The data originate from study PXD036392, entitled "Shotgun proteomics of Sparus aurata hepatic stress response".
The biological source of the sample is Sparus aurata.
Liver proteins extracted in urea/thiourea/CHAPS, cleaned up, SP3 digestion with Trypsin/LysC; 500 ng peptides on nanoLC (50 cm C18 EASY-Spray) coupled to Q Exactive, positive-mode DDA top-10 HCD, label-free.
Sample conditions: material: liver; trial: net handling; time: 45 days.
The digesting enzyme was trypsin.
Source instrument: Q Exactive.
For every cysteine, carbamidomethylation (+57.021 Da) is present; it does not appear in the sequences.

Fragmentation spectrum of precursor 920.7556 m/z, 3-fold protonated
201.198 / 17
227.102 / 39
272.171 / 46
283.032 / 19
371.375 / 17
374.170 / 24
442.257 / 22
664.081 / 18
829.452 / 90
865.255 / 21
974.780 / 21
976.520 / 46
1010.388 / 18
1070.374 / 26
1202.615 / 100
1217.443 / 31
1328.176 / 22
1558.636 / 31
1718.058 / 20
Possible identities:
  HTPDCNCQGFIDLPEFPFALEPR | 90%
Calculated monoisotopic mass: 2759.2472 Da
Explained intensity: 69%
Bond coverage: 6 of 22
Annotation: 227.102 int. PE, 272.171 y2, 374.170 int. PEF, 829.452 y7, 976.520 y8, 1070.374 b9, 1202.615 y10, 1217.443 b10, 1558.636 b13